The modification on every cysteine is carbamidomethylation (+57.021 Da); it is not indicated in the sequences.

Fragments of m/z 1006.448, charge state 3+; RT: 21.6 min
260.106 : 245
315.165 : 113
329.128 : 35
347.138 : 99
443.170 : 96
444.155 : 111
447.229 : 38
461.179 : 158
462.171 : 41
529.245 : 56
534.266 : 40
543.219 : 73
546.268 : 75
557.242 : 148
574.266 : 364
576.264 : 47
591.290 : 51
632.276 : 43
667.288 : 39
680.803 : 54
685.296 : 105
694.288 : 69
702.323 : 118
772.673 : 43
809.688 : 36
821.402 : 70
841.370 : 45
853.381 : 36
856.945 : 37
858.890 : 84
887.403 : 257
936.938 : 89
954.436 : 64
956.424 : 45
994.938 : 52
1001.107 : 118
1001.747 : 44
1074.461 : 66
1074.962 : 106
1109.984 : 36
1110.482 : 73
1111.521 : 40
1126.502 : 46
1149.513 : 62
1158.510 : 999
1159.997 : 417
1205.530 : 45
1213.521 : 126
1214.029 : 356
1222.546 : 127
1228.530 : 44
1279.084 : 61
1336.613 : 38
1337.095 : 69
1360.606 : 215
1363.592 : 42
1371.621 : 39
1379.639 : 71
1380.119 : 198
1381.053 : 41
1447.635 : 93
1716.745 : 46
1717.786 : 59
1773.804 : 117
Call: CVSNIQPACDVGPTASPHGDLFCSSQGR
Assignment confidence: high
PTMs: only the fixed ones | Intensity explained: 75% | Bonds covered: 19 of 27 | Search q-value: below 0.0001 | Protein: Lipoprotein (MXAN_7039, Q1CWS1) | Position in protein: 702-729
Ions assigned: 260.106 [b2]; 315.165 [SNI internal]; 329.128 [b3-H2O]; 347.138 [b3]; 443.170 [b4-H2O]; 444.155 [b4-NH3]; 447.229 [y4]; 461.179 [b4]; 534.266 [y5]; 546.268 [a5]; 557.242 [b5-NH3]; 574.266 [b5]; 591.290 [PTASPH internal]; 632.276 [y11++]; 680.803 [y12++]; 685.296 [b6-NH3]; 694.288 [y6]; 702.323 [b6]; 841.370 [y7]; 853.381 [b8-NH3]; 858.890 [y16++]; 887.403 [y17++]; 936.938 [y18++]; 954.436 [y8]; 1074.461 [y20++]; 1074.962 [y20++ isotope]; 1109.984 [y21++]; 1110.482 [y21++ isotope]; 1126.502 [y10]; 1149.513 [y22-H2O++]; 1158.510 [y22++]; 1213.521 [y23-H2O++]; 1214.029 [y23-NH3++]; 1222.546 [y23++]; 1279.084 [y24++]; 1360.606 [y12]; 1379.639 [y26++]; 1447.635 [y13]; 1716.745 [y16]; 1773.804 [y17]

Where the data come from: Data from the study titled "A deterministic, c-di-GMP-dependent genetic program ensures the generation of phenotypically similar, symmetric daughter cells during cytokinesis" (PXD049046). Derived from Myxococcus xanthus. Recorded for this sample: material: cells; treatment: biotin 100 µM and cephalexin 35 µg/ml; time: 4 h; medium: 1% CTT liquid medium; extract: streptavidin enrichment of biotinylated proteins, on-bead tryptic digest. The peptides come from proteins digested with trypsin. MS/MS on Orbitrap Exploris 480, fragmentation by HCD.